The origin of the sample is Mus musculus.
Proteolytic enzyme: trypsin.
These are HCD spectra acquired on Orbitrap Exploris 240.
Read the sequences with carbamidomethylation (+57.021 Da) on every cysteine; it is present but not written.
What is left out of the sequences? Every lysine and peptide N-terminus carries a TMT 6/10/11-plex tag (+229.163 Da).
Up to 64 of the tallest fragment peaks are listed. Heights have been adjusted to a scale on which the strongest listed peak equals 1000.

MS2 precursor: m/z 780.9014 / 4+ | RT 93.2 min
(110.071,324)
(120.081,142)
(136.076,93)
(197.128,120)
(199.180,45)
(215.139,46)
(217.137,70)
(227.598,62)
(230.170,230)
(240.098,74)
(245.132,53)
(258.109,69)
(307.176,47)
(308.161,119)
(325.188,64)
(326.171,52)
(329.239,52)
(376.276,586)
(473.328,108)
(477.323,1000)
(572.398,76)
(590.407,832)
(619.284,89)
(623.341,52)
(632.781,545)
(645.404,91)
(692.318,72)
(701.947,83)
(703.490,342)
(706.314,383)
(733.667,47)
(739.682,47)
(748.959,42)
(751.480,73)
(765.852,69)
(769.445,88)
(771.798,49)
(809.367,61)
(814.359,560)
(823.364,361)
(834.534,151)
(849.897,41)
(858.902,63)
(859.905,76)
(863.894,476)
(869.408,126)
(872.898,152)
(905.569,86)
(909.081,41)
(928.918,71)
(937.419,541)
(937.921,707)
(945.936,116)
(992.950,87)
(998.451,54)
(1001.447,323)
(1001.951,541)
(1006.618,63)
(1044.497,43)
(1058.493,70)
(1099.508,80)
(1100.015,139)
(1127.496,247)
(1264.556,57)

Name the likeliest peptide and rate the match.
#1 VMYMDEEHFFSVEQITAMLLTK (99%)

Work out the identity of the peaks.
Imm-H 110.071, Imm-F 120.081, Imm-Y 136.076, int. IT-18 197.128, int. IT 215.139, int. ML-28 217.137, whole tag 230.170, int. EQ-18 240.098, int. ML 245.132, int. EQ 258.109, b1 329.239, y1 376.276, y2 477.323, y3-18 572.398, y3 590.407, b3 623.341, b8^2 632.781, y4 703.490, b9^2 706.314, b11-18^2 814.359, b11^2 823.364, y5 834.534, b12-18^2 863.894, b5 869.408, b12^2 872.898, y6 905.569, b13^2 937.419, b13^2+i 937.921, b6 998.451, b14^2 1001.447, b14^2+i 1001.951, y7 1006.618, b16-18^2 1099.508, b16-18^2+i 1100.015, b7 1127.496, b8 1264.556

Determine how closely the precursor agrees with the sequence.
With a calculated m/z of 780.9020, the error comes to -0.7 ppm.

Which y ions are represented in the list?
y1, y2, y3, y4, y5, y6 and y7.

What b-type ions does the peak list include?
b1, b3, b5, b6, b7, b8, b9, b11, b12, b13 and b14.